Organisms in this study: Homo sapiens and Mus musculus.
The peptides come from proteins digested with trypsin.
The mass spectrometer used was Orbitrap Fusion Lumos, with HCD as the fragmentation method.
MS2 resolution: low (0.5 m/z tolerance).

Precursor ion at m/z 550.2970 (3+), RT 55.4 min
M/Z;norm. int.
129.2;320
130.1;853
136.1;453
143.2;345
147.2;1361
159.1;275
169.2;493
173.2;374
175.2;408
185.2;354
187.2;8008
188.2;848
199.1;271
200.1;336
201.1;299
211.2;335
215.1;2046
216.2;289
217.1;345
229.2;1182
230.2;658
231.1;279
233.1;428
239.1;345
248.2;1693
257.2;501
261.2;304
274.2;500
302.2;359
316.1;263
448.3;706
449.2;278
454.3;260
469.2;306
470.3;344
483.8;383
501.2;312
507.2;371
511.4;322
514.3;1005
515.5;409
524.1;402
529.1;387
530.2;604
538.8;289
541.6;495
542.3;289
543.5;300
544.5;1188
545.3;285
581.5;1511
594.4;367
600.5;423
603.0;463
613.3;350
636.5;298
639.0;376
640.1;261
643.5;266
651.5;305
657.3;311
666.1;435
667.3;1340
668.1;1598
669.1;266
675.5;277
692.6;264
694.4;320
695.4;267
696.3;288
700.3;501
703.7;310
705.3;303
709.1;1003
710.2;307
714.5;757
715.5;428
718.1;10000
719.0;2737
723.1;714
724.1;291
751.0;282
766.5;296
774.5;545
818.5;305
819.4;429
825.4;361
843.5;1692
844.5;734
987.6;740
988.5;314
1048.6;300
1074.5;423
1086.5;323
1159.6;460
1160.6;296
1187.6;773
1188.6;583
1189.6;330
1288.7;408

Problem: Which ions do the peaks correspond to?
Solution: 130.1 (y1-NH3), 147.2 (y1), 187.2 (a2), 215.1 (b2), 248.2 (y2), 316.1 (b3), 448.3 (y4), 449.2 (y4 iso1), 581.5 (y10++), 639.0 (y11++), 667.3 (y12++), 709.1 (y13-H2O++), 718.1 (y13++), 774.5 (y14++), 1048.6 (y9), 1086.5 (b10), 1288.7 (b12)

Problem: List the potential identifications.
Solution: TLTGDLSLREDSITK
Conf.: confident